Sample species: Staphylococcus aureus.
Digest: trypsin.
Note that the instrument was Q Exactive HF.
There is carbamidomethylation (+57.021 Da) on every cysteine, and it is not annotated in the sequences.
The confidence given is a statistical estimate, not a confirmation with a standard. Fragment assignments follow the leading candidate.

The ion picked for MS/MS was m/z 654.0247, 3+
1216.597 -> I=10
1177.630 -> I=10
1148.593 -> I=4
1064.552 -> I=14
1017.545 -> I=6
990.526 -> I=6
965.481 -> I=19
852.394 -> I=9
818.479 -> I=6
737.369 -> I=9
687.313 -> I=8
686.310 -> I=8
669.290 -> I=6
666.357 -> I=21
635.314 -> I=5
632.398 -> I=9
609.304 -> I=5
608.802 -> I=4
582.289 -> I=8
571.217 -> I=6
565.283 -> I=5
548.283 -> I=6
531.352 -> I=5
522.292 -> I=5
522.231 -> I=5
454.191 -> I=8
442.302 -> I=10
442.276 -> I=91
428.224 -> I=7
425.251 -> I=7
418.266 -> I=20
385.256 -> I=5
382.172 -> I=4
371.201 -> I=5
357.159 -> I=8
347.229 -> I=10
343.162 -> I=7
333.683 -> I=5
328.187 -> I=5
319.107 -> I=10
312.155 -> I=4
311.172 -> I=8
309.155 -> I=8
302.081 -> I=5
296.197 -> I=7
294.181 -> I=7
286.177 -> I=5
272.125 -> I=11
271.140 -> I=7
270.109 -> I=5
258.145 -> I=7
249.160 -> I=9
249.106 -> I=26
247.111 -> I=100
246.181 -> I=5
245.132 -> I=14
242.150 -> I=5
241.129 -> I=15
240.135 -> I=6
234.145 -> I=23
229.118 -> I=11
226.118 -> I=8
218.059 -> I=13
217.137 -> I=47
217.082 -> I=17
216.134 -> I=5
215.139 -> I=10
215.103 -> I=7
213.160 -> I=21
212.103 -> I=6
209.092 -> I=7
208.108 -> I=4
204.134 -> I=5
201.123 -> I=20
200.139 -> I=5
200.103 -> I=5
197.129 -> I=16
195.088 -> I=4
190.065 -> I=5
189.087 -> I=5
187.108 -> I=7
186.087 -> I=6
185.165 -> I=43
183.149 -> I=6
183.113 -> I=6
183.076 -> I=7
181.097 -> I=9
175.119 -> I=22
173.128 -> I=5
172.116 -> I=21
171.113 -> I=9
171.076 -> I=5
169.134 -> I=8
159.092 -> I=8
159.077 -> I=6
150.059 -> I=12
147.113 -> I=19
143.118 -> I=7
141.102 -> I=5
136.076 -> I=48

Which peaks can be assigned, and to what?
{"y1": 147.113, "y2": 234.145, "y3": 371.201, "y4": 428.224, "y5": 565.283, "y7": 737.369, "y8": 852.394, "y9": 965.481, "y10": 1064.552, "y11": 1177.630, "b2": 213.160, "y2-H2O": 216.134, "a2": 185.165}

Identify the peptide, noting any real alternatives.
- LVEAGVDVLVIDTAHGHSK: 99%

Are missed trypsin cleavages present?
There are none.

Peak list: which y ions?
y1, y2, y3, y4, y5, y7, y8, y9, y10 and y11.